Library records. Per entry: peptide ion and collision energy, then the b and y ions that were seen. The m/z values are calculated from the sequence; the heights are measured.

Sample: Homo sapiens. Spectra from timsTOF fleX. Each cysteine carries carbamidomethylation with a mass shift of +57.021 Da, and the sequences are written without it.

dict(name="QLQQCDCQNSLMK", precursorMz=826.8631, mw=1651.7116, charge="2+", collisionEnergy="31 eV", m_z=np.array([498.27, 592.31, 658.30, 720.37, 880.40, 933.36, 995.43, 1155.46, 1283.52, 1375.57, 1411.58]), i=np.array([92, 90, 66, 79, 52, 91, 100, 65, 36, 58, 26]), ann=["b4", "y5", "b5", "y6", "y7", "b7", "y8", "y9", "y10", "b11", "y11"])

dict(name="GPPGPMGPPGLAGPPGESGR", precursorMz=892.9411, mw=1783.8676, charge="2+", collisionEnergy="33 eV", m_z=np.array([309.16, 319.17, 448.22, 537.25, 594.27, 602.29, 691.32, 699.34, 756.36, 788.38, 827.40, 958.48, 997.51, 1029.52, 1086.54, 1094.56, 1191.61, 1248.63, 1379.67, 1466.71, 1476.73, 1533.75, 1630.80]), i=np.array([76, 90, 100, 94, 70, 61, 64, 30, 63, 61, 71, 68, 51, 76, 63, 24, 48, 55, 26, 24, 42, 40, 71]), ann=["b4", "y3", "y4", "b6", "b7", "y6", "b8", "y7", "y8", "b9", "y9", "b11", "y11", "b12", "b13", "y12", "y13", "y14", "y15", "b17", "y16", "y17", "y18"])

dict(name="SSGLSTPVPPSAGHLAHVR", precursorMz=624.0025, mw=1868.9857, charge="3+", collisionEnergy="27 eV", m_z=np.array([345.18, 432.21, 522.79, 533.26, 571.31, 620.85, 669.38, 719.90, 732.43, 763.42, 848.47, 860.48, 1141.62]), i=np.array([18, 39, 70, 52, 70, 54, 48, 81, 48, 100, 40, 26, 27]), ann=["b4", "b5", "y10++", "b6", "y11++", "y12++", "y13++", "y14++", "y6", "y15++", "y17++", "y8", "y11"])